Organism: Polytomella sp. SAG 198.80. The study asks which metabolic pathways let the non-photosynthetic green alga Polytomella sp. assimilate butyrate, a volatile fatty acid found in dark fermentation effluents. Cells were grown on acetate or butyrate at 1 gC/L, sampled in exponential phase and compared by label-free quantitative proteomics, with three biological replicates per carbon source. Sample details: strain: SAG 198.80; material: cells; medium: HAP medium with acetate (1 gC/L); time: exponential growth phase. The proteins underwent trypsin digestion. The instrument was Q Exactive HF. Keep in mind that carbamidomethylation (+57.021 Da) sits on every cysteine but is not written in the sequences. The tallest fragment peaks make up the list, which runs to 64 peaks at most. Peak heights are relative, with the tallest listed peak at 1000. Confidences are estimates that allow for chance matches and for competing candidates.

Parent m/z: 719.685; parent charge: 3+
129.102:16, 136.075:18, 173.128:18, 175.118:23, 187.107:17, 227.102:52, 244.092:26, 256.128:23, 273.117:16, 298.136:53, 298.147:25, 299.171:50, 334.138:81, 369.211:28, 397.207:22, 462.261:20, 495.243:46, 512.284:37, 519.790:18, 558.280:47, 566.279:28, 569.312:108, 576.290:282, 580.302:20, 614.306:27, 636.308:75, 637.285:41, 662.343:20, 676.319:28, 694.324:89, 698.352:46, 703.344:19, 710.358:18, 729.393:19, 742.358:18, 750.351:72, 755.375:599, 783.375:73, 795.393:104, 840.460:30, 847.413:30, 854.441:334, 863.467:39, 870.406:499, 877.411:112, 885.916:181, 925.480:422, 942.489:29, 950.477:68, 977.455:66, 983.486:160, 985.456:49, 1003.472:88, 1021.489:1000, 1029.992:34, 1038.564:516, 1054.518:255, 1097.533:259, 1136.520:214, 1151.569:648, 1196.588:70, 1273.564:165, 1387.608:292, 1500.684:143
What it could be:
#1 VSSIGNVINHDPETNEYLR: 99%
Chemical formula: C92H145N27O33
Calculated monoisotopic mass: 2156.0498 Da
Share of listed intensity explained: 33%
Bond coverage: 11 of 18
Cleavage: one end was not made by the enzyme
Order not shown by the fragments: V1-S2, S3-I4, G5-N6, P12-E13, T14-N15, E16-L18
Annotated peaks: imm Y = 136.08 | y1 = 175.12 | b2 = 187.11 | b3-H2O = 256.13 | b4-H2O = 369.21 | b6 = 558.28 | y4 = 580.30 | y10++ = 637.29 | y11++ = 694.32 | y6 = 795.39 | y15-NH3++ = 877.41 | y15++ = 885.92 | y17-NH3++ = 977.46 | y8-H2O = 1003.47 | y8 = 1021.49 | y9 = 1136.52 | y10 = 1273.56 | y11 = 1387.61 | y12 = 1500.68